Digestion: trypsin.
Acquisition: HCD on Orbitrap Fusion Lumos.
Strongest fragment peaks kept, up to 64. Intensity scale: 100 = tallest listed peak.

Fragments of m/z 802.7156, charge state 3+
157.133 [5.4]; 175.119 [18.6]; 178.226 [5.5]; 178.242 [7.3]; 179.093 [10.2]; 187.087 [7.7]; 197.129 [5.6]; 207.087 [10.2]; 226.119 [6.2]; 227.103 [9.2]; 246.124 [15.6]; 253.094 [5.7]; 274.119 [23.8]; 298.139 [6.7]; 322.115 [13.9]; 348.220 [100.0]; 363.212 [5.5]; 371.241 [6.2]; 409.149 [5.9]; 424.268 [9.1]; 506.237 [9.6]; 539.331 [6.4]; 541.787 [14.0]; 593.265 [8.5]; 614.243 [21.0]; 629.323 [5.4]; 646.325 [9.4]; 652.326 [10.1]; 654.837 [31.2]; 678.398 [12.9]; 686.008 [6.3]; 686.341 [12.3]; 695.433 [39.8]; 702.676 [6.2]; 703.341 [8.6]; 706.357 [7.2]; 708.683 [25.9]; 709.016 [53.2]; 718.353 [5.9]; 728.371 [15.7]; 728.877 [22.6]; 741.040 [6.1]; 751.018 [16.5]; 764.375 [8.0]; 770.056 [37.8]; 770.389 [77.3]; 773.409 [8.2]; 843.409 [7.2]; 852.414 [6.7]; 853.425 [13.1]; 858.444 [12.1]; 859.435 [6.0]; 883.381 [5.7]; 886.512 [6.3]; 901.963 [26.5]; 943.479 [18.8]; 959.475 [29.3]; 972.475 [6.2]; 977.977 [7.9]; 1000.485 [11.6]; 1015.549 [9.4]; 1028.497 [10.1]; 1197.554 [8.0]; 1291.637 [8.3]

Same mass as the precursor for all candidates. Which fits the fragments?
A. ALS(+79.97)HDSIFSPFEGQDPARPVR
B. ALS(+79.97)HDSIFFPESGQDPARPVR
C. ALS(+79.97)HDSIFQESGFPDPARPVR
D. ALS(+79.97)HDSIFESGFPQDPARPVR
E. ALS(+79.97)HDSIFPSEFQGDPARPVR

Pick B, ALS(+79.97)HDSIFFPESGQDPARPVR. Matches among the b and y ions: 8 for A, 10 for B, 8 for C, 8 for D and 8 for E.

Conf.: 0.99
Fragment annotation:
m/z 157.133: a2+
m/z 175.119: y1+
m/z 197.129: int. PV
m/z 227.103: int. PE
m/z 253.094: int. HD
m/z 348.220: y6++
m/z 371.241: y3+
m/z 424.268: int. ARPV
m/z 506.237: b5-H3PO4+
m/z 541.787: y10++
m/z 593.265: b6-H3PO4+
m/z 614.243: int. PESGQD
m/z 646.325: y12-NH3++
m/z 654.837: y12++
m/z 678.398: y6-NH3+
m/z 695.433: y6+
m/z 706.357: b7-H3PO4+
m/z 728.371: y13++
m/z 728.877: y13++ isotope
m/z 770.056: precursor-H3PO4+++
m/z 770.389: precursor-H3PO4+++ isotope
m/z 853.425: b8-H3PO4+
m/z 858.444: y15++
m/z 901.963: y16++
m/z 959.475: y17++
m/z 1000.485: b9-H3PO4+
m/z 1291.637: y12-NH3+